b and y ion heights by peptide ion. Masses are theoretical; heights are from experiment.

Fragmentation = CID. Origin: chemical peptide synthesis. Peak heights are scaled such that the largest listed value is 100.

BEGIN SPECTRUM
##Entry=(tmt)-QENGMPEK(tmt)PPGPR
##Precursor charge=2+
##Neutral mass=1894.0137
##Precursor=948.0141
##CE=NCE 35
m/z|RelativeIntensity|annotation
329.1932|1|y3
358.2288|12|b1
426.2459|6|y4
440.7820|3|y6++
487.2714|17|b2
505.3032|5|y7++
523.2987|39|y5
553.8296|6|y8++
601.3143|15|b3
619.3499|2|y9++
647.8606|4|y10++
658.3358|33|b4
686.8684|8|b8++
704.8821|12|y11++
735.3948|4|b9++
769.4034|7|y12++
789.3763|64|b5
812.4319|4|b11++
860.9583|9|b12++
880.5566|66|y6
886.4290|5|b6
1009.5992|3|y7
1015.4716|42|b7
1106.6520|100|y8
1237.6925|9|y9
1294.7139|19|y10
1372.7295|38|b8
1408.7568|20|y11
1469.7822|2|b9
1537.7994|15|y12
1623.8564|2|b11
1720.9093|6|b12
END SPECTRUM

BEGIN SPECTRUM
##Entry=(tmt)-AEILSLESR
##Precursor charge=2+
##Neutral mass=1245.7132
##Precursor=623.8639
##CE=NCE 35
m/z|RelativeIntensity|annotation
262.1510|60|y2
301.2073|7|b1
391.1936|2|y3
430.2499|28|b2
504.2776|3|y4
543.3340|19|b3
591.3097|11|y5
656.4180|23|b4
704.3937|13|y6
743.4501|23|b5
817.4778|26|y7
856.5341|18|b6
946.5204|16|y8
985.5767|100|b7
1072.6088|12|b8
END SPECTRUM

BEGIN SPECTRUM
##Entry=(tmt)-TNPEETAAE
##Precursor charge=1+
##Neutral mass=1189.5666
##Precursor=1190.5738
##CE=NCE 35
m/z|RelativeIntensity|annotation
445.2608|77|b2
542.3136|4|b3
671.3562|58|b4
746.3203|12|y7
800.3987|100|b5
901.4465|54|b6
972.4836|79|b7
1043.5206|73|b8
END SPECTRUM

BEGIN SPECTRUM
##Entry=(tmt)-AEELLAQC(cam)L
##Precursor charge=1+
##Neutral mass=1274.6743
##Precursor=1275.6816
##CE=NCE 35
m/z|RelativeIntensity|annotation
430.2499|11|b2
559.2925|44|b3
672.3766|67|b4
785.4606|100|b5
856.4977|97|b6
984.5563|100|b7
1144.5870|43|b8
END SPECTRUM

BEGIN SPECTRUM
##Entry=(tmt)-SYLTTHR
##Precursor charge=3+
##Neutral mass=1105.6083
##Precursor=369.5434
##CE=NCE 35
m/z|RelativeIntensity|annotation
156.5926|7|y2++
175.1190|24|y1
207.1164|19|y3++
257.6403|51|y4++
312.1779|42|y2
314.1823|9|y5++
317.2022|5|b1
395.7140|2|y6++
413.2256|92|y3
466.7556|11|b6++
480.2656|100|b2
514.2732|95|y4
593.3496|80|b3
627.3573|1|y5
694.3973|11|b4
795.4450|3|b5
END SPECTRUM